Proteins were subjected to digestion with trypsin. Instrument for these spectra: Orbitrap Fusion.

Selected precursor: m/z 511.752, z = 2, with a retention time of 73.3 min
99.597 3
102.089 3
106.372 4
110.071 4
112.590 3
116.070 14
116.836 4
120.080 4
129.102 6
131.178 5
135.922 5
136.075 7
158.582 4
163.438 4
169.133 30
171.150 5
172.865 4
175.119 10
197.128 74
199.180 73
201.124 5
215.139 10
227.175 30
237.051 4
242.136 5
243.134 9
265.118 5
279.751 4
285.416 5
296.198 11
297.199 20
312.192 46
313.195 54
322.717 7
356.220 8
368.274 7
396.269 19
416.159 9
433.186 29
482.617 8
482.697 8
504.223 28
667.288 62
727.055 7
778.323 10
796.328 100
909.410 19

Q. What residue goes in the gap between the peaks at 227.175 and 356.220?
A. The two peaks differ by 129.045; this matches glutamate (E), residue mass 129.043.

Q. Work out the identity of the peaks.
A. {"y1": 175.119, "y3": 433.186, "y4": 504.223, "y5": 667.288, "y6": 796.328, "y7": 909.410, "b2": 227.175, "b3": 356.220, "y3-17": 416.159, "y6-18": 778.323, "a2": 199.180, "int. LE-28": 215.139, "int. LE": 243.134, "immonium Y": 136.075}

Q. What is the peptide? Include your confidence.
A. ILEYAPC(cm)R [99%]

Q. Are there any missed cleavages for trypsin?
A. There are none.

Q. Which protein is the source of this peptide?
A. Integrin alpha-5 (Itga5, P11688), residues 189 to 196.

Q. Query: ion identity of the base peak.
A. m/z 796.328 is identified as y6, representing the last 6 residues (EYAPCR), charge 1+.

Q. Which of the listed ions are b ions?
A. b2 and b3.